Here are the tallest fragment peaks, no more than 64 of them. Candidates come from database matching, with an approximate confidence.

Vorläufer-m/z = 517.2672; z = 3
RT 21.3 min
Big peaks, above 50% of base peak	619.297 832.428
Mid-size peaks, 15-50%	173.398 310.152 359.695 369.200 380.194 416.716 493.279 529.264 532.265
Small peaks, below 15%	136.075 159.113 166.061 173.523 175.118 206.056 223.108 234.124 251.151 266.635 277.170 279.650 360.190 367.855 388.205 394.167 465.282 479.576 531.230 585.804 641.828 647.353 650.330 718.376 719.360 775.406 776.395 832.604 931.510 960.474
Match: IHELPGAGGVSYGHR (confidence 99%)
Modifications: none | Elemental formula: C68H104N22O20 | Theoretical neutral mass: 1548.7797 Da | Precursor mass error: +0.0 ppm | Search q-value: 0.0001 | Taxon: Ferrimicrobium acidiphilum | Observed mass: 1548.780 Da
Marked peaks: 136.08 [imm Y]; 175.12 [y1]; 251.15 [b2]; 266.64 [y4++]; 310.15 [y5++]; 359.70 [b7++]; 369.20 [y3]; 380.19 [b3]; 388.21 [b8++]; 416.72 [b9++]; 465.28 [a4]; 479.58 [y14+++]; 493.28 [b4]; 529.26 [y11++]; 532.27 [y4]; 585.80 [y12++]; 619.30 [y5]; 647.35 [b6]; 650.33 [y13++]; 718.38 [b7]; 775.41 [b8]; 832.43 [b9]; 931.51 [b10]; 960.47 [y10]

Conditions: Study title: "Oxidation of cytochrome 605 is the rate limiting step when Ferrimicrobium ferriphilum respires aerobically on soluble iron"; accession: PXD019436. Sampled organism(s): Ferrimicrobium acidiphilum DSM 19497. Sample details: run type: fraction series; strain: DSM 19497; material: cells; fraction: basic reverse phase fraction 09. The protease used was trypsin. Acquisition details: instrument Orbitrap Fusion, fragmentation HCD.